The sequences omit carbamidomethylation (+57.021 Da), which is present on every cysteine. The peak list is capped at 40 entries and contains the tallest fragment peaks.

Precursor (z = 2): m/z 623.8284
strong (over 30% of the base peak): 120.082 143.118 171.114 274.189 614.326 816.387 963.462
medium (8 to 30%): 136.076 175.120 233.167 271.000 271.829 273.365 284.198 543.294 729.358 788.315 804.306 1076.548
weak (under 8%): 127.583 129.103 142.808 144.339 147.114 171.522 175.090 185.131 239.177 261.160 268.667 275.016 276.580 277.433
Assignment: AVIFSDAGPDVR
How sure: secure
Runners-up: nothing close
PTMs: none
Formula: C55H87N15O18
Calculated monoisotopic mass: 1245.6354 Da
Precursor error: +5.5 ppm
Matched intensity: 83%
Backbone bonds with an ion: 8 of 11
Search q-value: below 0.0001
Precursor neutral mass: 1245.642 Da
Marked peaks:
120.082: immonium F
143.118: a2
171.114: b2
175.120: y1
233.167: internal IF-CO
261.160: internal IF
274.189: y2
284.198: b3
543.294: y5
614.326: y6
729.358: y7
816.387: y8
963.462: y9
1076.548: y10

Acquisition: The sample is from Arabidopsis thaliana. The peptides result from digestion with trypsin. The spectra were recorded on Q Exactive.